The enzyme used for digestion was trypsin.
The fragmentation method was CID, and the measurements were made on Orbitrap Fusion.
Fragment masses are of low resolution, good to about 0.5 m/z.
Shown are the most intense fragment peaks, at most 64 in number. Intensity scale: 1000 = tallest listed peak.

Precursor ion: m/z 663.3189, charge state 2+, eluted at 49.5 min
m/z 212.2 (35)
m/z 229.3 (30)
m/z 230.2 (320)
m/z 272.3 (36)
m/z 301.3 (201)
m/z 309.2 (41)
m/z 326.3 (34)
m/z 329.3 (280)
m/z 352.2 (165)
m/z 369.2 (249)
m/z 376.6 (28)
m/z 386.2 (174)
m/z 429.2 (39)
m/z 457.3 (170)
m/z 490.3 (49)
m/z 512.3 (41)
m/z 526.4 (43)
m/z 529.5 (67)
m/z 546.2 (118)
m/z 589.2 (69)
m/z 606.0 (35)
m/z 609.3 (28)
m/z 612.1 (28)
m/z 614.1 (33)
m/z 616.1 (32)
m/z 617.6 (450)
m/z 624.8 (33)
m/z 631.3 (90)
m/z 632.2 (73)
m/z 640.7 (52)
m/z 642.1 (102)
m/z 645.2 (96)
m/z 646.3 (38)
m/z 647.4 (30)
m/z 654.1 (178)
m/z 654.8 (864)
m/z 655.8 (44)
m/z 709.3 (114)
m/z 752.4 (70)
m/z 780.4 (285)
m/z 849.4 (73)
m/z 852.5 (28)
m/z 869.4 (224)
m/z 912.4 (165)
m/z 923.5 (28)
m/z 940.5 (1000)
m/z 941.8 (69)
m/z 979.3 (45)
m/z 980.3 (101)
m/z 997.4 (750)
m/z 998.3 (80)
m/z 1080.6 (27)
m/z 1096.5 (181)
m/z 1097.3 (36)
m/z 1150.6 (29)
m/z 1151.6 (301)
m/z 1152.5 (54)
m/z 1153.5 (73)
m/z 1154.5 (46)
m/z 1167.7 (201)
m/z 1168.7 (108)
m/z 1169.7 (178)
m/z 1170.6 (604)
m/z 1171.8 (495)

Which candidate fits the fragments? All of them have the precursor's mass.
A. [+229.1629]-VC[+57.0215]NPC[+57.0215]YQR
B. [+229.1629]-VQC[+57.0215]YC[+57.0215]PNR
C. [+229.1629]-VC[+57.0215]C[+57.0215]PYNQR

B
b and y ions matched: 3 for A, 11 for B and 3 for C.

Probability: 99%
Assigned peaks: 386.2 -> y3, 546.2 -> y4, 709.3 -> y5, 869.4 -> y6, 997.4 -> y7, 329.3 -> b1, 457.3 -> b2, 780.4 -> b4, 940.5 -> b5, 1151.6 -> b7, 369.2 -> y3-NH3, 980.3 -> y7-NH3, 923.5 -> b5-NH3, 301.3 -> a1, 752.4 -> a4, 912.4 -> a5, 654.8 -> p-H2O(2+), 998.3 -> y7 iso1, 1152.5 -> b7 iso1